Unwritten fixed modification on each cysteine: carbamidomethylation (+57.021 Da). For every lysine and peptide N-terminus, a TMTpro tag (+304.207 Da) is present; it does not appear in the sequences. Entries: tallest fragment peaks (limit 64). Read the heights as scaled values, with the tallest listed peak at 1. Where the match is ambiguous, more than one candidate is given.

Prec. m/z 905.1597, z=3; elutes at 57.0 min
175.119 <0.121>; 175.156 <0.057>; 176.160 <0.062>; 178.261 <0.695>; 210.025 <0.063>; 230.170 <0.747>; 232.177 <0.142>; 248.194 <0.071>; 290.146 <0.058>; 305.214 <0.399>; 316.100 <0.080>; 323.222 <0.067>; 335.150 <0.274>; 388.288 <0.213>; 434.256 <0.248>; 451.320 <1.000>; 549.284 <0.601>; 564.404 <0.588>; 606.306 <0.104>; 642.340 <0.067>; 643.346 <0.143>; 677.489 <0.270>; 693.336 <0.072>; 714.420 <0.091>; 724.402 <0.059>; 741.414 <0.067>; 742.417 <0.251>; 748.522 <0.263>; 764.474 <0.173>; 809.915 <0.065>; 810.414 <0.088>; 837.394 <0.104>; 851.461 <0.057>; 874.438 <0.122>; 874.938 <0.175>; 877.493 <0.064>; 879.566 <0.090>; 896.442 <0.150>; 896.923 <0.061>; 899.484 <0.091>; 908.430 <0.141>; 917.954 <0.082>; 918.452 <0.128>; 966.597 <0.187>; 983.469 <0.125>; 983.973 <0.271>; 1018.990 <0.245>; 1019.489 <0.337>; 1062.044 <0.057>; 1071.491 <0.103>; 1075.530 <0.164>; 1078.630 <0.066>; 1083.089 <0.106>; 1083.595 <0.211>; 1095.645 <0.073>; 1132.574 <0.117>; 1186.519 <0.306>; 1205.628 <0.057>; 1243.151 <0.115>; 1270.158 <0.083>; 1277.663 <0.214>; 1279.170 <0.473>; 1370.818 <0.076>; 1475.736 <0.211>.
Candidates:
1. EDGSGSAYDKESMAIIK (confident, 99%)
Mods: only the fixed ones; Elemental formula: C99[13C]21H196N22[15N]6O39S; Monoisotopic mass: 2712.4462 Da; Precursor mass error: +4.1 ppm; Intensity explained: 57%; Bonds covered: 15 of 16; Protein match: Ras-related GTP-binding protein C (Rragc, Q99K70); Residues: 302-318; Organism: Mus musculus; Order not shown by the fragments: G5-S6
Explained peaks: 451.32 (y1), 564.40 (y2), 677.49 (y3), 748.52 (y4), 879.57 (y5), 966.60 (y6), 1095.65 (y7), 764.47 (y8^2+), 1083.09 (y15^2+), 434.26 (b1), 549.28 (b2), 606.31 (b3), 693.34 (b4), 837.39 (b6), 908.43 (b7), 1071.49 (b8), 1186.52 (b9), 809.92 (b10^2+), 874.44 (b11^2+), 917.95 (b12^2+), 983.47 (b13^2+), 1018.99 (b14^2+), 1075.53 (b15^2+), 899.48 (precursor-NH3^3+), 305.21 (whole tag), 810.41 (b10^2+ 13C), 874.94 (b11^2+ 13C), 918.45 (b12^2+ 13C), 983.97 (b13^2+ 13C), 1019.49 (b14^2+ 13C), 1083.60 (y15^2+ 13C)

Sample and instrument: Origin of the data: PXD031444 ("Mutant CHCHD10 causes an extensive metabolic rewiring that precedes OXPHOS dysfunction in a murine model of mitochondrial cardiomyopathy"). Sampled organism(s): Mus musculus. Experimental condition: material: heart. Digestion protease: trypsin. Fragmentation: HCD; instrument: Orbitrap Fusion Lumos.